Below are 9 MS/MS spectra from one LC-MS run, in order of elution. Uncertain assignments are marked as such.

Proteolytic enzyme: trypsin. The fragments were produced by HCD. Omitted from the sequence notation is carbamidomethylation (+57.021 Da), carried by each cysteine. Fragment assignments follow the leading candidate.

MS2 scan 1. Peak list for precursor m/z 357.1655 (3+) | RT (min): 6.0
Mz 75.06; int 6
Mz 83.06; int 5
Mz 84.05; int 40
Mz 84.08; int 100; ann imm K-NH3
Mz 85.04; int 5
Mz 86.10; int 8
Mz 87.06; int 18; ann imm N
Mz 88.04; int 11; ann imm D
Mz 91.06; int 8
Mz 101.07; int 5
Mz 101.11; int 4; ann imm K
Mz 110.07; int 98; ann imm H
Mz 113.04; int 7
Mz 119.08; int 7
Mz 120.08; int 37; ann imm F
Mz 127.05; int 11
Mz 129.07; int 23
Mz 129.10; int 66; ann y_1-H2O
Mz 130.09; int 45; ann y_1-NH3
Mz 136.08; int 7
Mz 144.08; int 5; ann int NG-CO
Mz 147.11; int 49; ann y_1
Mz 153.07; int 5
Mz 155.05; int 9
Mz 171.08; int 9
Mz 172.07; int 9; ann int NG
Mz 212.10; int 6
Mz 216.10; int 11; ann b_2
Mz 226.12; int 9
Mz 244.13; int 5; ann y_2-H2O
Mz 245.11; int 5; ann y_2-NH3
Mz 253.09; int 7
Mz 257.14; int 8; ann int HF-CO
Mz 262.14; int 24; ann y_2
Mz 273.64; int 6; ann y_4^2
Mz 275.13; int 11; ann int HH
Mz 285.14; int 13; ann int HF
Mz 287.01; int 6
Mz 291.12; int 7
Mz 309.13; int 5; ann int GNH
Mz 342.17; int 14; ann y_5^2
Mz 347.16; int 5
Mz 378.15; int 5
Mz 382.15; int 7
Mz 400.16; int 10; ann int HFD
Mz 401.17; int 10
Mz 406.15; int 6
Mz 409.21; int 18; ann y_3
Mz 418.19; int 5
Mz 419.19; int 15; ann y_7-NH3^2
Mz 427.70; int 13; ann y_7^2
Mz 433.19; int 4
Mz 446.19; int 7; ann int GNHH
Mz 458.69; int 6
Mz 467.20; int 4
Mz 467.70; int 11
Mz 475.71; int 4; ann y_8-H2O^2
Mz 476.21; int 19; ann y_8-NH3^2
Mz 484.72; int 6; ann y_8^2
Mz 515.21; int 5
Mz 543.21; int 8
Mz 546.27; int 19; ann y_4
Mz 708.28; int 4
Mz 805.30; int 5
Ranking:
1. TNGNHHFDK - 0.99
Matched intensity: 71% | Backbone bonds with an ion: 7 of 8

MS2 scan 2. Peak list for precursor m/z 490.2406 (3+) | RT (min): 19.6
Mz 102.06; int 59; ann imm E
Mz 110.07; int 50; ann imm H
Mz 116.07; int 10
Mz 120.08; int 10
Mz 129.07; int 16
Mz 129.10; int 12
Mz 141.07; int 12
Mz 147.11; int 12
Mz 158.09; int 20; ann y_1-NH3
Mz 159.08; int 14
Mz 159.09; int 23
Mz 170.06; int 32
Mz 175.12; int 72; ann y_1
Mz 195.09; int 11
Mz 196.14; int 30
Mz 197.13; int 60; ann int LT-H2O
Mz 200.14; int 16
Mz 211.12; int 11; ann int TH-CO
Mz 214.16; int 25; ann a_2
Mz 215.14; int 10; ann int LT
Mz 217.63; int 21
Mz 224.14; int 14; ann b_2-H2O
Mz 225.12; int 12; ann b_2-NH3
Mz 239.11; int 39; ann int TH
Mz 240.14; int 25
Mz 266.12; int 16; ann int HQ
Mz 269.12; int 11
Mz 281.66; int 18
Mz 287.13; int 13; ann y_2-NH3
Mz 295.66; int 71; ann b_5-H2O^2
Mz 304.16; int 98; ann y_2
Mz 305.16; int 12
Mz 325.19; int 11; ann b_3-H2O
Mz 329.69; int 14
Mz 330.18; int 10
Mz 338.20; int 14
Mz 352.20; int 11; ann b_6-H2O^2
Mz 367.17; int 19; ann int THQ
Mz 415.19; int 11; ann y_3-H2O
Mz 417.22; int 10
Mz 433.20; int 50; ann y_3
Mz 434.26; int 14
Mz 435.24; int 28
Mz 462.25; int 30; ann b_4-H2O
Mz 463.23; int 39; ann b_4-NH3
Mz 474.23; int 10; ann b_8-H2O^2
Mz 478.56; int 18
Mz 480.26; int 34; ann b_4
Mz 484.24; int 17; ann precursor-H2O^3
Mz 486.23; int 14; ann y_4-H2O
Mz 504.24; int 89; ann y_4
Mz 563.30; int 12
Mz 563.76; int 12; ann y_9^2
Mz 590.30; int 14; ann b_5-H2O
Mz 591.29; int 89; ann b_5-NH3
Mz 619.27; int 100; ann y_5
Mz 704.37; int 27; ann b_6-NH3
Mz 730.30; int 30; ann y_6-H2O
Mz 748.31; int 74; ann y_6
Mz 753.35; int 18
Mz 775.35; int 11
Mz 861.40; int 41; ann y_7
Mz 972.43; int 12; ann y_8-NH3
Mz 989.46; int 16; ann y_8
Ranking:
1. QLTHQLEDAEER - 0.99
Matched intensity: 75% | Backbone bonds with an ion: 9 of 11

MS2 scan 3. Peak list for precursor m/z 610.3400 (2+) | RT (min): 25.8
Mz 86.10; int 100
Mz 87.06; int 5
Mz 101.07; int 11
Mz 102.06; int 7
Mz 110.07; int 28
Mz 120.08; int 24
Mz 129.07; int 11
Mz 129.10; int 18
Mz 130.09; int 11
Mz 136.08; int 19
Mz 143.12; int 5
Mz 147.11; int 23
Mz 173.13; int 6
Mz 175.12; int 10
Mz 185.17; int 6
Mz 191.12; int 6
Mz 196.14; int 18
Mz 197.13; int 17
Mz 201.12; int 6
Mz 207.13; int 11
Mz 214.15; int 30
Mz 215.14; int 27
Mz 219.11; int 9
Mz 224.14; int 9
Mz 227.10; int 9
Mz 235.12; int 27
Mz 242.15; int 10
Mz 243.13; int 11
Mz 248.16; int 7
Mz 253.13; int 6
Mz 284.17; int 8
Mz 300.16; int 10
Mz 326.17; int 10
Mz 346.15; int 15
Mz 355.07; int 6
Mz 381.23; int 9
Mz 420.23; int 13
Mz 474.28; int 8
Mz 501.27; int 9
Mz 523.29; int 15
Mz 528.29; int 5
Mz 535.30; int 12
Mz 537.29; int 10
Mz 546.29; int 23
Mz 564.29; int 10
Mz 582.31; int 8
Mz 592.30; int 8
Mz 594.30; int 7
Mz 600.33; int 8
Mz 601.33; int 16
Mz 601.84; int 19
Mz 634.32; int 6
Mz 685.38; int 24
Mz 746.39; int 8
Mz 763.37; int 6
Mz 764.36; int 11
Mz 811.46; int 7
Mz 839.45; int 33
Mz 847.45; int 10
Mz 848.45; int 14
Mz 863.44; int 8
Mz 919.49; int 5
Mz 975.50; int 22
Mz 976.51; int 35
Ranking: unassigned

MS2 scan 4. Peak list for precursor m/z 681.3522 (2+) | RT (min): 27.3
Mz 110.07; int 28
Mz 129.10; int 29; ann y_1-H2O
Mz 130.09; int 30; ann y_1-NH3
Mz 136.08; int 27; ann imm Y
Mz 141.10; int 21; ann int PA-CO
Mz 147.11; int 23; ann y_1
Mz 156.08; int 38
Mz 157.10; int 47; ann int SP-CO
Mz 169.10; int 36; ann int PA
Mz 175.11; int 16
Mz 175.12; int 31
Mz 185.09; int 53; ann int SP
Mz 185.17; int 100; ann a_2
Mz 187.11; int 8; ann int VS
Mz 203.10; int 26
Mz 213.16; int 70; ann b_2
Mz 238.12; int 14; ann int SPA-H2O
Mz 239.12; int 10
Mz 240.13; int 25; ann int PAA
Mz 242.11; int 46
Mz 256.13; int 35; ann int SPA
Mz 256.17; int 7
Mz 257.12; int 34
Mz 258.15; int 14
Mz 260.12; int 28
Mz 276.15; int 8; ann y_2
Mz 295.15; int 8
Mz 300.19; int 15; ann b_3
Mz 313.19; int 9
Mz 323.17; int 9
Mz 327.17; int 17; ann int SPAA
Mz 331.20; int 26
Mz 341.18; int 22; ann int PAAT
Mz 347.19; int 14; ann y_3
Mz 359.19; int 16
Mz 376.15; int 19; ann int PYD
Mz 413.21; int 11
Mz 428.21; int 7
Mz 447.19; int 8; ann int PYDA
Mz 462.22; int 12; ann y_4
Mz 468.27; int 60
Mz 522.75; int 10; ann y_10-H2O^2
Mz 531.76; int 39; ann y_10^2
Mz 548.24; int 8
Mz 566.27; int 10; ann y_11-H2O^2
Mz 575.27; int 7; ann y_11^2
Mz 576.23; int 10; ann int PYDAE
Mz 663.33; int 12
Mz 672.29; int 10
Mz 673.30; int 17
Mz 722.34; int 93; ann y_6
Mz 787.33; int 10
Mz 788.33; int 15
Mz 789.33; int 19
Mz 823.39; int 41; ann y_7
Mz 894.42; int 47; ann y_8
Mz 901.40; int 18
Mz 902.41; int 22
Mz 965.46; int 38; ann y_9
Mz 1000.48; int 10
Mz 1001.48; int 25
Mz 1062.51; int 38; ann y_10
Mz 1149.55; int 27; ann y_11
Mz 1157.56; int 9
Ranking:
1. LVSPAATPYDAEK - 0.99
Matched intensity: 62% | Backbone bonds with an ion: 10 of 12

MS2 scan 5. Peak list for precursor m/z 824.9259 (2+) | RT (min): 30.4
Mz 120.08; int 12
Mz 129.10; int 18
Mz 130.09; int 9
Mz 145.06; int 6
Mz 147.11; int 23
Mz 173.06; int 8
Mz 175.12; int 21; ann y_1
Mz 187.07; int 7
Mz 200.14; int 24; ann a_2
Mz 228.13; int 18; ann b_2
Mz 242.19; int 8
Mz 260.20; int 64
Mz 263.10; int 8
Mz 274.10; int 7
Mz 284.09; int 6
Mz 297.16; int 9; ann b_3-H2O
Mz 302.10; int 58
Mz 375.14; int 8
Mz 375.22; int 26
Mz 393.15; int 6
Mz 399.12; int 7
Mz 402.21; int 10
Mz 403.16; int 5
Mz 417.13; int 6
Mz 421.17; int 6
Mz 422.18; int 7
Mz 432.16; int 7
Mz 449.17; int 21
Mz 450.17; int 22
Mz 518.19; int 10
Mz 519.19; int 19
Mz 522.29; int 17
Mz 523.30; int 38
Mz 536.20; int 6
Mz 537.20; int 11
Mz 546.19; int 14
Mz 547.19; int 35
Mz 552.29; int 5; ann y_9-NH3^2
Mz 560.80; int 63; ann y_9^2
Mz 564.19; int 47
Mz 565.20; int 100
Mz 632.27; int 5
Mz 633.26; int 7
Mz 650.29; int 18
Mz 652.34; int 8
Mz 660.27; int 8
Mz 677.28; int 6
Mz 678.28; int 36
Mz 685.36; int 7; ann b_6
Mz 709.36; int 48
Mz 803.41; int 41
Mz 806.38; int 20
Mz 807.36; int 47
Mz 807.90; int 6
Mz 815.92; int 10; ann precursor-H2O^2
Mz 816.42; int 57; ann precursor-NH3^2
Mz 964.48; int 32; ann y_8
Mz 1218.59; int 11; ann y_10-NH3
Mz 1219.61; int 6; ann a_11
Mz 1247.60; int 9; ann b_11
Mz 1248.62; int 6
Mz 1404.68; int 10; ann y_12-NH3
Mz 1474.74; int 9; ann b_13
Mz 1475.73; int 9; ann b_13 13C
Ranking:
1. NLSVDRPSYTNLNR - 0.90
Matched intensity: 25% | Backbone bonds with an ion: 5 of 13

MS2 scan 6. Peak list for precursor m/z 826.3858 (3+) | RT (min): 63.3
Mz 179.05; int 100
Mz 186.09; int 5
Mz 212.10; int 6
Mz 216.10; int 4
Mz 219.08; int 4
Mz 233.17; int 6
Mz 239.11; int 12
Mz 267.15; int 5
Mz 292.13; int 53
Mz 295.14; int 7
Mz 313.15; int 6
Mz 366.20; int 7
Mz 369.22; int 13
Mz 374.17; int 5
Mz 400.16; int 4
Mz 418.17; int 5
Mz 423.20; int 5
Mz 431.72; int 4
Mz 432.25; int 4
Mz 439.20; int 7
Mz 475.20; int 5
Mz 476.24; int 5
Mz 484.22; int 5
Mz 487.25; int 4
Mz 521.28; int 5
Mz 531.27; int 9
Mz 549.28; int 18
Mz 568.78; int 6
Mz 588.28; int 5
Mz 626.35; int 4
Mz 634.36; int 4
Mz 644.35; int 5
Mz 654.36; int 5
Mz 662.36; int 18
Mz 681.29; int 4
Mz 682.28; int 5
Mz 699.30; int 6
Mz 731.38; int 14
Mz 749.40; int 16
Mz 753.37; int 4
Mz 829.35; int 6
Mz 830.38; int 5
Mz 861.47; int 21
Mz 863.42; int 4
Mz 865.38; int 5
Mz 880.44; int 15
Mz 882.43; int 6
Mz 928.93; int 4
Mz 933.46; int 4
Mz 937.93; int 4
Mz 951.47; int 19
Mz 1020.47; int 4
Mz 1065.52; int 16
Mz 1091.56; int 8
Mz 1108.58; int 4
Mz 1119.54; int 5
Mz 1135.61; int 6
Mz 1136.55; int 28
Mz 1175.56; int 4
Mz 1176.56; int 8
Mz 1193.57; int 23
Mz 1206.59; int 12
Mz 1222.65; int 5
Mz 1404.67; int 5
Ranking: no reliable match

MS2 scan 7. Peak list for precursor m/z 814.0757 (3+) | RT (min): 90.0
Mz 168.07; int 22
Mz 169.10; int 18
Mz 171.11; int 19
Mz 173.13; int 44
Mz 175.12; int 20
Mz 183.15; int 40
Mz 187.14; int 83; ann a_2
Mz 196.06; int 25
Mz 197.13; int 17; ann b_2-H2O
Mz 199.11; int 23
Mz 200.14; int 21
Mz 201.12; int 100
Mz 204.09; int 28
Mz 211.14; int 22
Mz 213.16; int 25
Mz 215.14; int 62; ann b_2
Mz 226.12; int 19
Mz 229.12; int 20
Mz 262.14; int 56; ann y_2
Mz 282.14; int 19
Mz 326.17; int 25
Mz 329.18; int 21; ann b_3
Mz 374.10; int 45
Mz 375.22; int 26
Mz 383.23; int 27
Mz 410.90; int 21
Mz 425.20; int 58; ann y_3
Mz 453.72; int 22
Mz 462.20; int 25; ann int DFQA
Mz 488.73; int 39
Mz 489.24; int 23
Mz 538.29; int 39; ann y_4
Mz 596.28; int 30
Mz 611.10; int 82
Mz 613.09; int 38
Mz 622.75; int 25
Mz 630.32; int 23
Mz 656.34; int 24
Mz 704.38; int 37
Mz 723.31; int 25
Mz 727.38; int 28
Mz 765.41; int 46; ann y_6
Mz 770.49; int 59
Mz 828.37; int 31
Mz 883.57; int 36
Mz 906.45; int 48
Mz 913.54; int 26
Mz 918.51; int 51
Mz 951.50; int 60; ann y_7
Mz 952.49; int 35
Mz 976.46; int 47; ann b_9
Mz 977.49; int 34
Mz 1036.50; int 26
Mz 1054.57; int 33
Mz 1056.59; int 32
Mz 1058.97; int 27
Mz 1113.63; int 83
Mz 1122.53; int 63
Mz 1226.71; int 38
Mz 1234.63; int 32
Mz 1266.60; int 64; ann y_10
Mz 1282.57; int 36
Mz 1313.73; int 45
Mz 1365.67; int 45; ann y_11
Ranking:
1. LTNVSDFQAVVDAEWNILYDK - 0.99
Matched intensity: 26% | Backbone bonds with an ion: 10 of 20

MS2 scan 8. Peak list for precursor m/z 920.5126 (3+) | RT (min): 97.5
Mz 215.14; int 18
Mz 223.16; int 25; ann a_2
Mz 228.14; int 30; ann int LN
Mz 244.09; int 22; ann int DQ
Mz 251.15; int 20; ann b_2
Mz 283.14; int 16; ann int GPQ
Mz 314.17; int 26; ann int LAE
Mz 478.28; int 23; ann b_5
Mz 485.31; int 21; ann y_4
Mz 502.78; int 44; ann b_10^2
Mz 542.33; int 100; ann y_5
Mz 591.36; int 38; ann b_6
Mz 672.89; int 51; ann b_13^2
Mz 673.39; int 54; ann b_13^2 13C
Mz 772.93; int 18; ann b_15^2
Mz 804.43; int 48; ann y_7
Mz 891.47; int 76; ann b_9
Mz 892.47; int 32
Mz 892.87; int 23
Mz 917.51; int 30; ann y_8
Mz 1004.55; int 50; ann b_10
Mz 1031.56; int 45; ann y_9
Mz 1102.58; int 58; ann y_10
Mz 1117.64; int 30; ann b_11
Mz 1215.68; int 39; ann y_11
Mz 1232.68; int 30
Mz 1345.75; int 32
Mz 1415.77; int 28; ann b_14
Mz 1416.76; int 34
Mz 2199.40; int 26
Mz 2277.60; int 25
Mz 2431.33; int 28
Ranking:
1. HIGVAIGDQILNLAEIANLFDGPQLK - 0.99
Matched intensity: 78% | Backbone bonds with an ion: 15 of 25

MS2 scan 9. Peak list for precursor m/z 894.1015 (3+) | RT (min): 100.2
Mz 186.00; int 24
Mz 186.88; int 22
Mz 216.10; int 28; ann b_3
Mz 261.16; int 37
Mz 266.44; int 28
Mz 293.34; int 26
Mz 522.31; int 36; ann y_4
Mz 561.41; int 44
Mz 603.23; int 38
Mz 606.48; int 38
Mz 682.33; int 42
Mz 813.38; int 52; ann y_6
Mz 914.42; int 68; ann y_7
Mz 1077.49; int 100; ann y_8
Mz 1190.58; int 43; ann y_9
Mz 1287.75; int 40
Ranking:
1. AGSILIGTSPEFDMALYTMCFLSR - 0.90
Matched intensity: 49% | Backbone bonds with an ion: 6 of 23